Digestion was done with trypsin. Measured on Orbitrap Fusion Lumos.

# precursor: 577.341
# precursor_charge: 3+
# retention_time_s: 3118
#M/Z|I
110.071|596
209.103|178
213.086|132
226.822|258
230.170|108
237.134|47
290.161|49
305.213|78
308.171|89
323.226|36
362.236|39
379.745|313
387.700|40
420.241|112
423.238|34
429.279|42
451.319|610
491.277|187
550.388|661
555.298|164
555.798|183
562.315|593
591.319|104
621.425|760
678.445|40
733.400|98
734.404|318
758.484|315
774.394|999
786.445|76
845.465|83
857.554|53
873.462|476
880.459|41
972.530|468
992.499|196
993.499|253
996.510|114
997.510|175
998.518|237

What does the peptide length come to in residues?
Residue count: 11.

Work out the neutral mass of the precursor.
That works out to 1729.001 Da: (m/z − 1.00728) × 3.

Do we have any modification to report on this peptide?
The answer is yes: a TMTpro tag on the N-terminus and a TMTpro tag on K11.

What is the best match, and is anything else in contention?
[+304.2071]-GEAPDVVHAVK[+304.2071]
P(correct): 99%

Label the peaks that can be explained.
110.071 immonium H; 209.103 int(HA); 213.086 int(PD); 237.134 int(VH); 305.213 intact tag; 308.171 int(VHA); 362.236 b1; 379.745 y4 2+; 429.279 y5 2+; 451.319 y1; 491.277 b2; 550.388 y2; 555.298 b8 2+; 555.798 b8 2+ 13C; 562.315 b3; 621.425 y3; 758.484 y4; 774.394 b5; 845.465 a6; 857.554 y5; 873.462 b6; 972.530 b7

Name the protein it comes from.
Ribonuclease Y 2 (rny2, Q6ML54), residues 397 to 407.

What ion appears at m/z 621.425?
The identity of the m/z 621.425 peak is y3: the last 3 residues (AVK), charge 1+.

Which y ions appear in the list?
y1, y2, y3, y4 and y5.